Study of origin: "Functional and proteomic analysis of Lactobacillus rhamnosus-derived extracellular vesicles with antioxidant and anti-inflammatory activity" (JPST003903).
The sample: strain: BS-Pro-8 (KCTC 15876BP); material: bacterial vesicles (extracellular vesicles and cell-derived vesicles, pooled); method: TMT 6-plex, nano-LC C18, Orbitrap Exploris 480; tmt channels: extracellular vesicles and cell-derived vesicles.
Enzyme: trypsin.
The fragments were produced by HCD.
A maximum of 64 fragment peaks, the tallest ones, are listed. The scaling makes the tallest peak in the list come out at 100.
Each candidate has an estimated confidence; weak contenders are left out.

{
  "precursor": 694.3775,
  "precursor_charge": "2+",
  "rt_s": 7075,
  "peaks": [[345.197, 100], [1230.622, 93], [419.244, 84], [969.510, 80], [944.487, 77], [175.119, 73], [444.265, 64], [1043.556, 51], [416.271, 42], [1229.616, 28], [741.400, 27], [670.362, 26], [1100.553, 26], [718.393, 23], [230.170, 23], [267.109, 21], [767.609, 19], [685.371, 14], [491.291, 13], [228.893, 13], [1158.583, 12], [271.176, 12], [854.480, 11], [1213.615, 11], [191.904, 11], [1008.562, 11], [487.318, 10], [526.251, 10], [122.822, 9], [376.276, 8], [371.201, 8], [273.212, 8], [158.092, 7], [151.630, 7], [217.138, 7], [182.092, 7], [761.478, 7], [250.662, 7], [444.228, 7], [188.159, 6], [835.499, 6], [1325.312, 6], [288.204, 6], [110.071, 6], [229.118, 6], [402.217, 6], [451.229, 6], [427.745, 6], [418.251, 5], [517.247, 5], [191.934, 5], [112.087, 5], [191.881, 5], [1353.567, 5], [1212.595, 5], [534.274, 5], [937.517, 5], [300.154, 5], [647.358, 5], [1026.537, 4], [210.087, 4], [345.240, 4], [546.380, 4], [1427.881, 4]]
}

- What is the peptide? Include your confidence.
  [TMT6plex]-DVPEALDMIR
Estimated confidence: confident
Other possibilities: none

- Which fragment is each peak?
  345.197,b1
419.244,y3
969.510,b7
944.487,y8
175.119,y1
444.265,b2
1043.556,y9
416.271,a2
741.400,b5
670.362,b4
1100.553,b8
718.393,y6
230.170,intact tag
685.371,prec-H2O²⁺
271.176,y2-NH3
854.480,b6
526.251,internal PEALD
158.092,y1-NH3
288.204,y2
229.118,internal LD
402.217,y3-NH3
517.247,y4-NH3
112.087,imm(R-NH3)
534.274,y4
300.154,internal ALD
647.358,y5
1026.537,y9-NH3

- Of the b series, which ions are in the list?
  b1, b2, b4, b5, b6, b7 and b8.

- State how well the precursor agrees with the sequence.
  The calculated m/z comes out at 694.3763, for an error of +1.8 ppm.

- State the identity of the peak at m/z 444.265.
  Ion b2 is the peak at m/z 444.265: the first 2 residues (DV), charge 1+.

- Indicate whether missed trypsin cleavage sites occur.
  Count: 0.